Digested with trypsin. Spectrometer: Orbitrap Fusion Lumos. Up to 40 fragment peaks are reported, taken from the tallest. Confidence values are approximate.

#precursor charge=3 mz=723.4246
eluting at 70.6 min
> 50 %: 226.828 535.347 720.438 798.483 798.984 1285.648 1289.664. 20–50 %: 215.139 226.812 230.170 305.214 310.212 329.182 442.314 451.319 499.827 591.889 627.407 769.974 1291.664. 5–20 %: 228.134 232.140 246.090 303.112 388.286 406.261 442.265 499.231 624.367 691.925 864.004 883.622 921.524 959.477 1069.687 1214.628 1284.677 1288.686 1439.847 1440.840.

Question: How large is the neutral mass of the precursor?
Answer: That works out to 2167.252 Da: (m/z − 1.00728) × 3.

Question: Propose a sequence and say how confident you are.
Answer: ITLNMGVGEAIADK(tmtpro)K(tmtpro) - 0.99

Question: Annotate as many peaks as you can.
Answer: 215.139: b2, 228.134: internal LN, 246.090: internal NM, 303.112: internal NMG, 305.214: whole tag, 310.212: b3-H2O, 329.182: internal TLN, 442.265: b4, 442.314: y2^2, 451.319: y1, 499.827: y3^2, 535.347: y4^2, 591.889: y5^2, 627.407: y6^2, 691.925: y7^2, 720.438: y8^2, 769.974: y9^2, 798.483: y10^2, 798.984: y10^2 13C, 864.004: y11^2, 883.622: y2, 1069.687: y4, 1285.648: b13

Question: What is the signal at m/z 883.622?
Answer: m/z 883.622 is assigned as y2, that is, the last 2 residues (KK), charge 1+.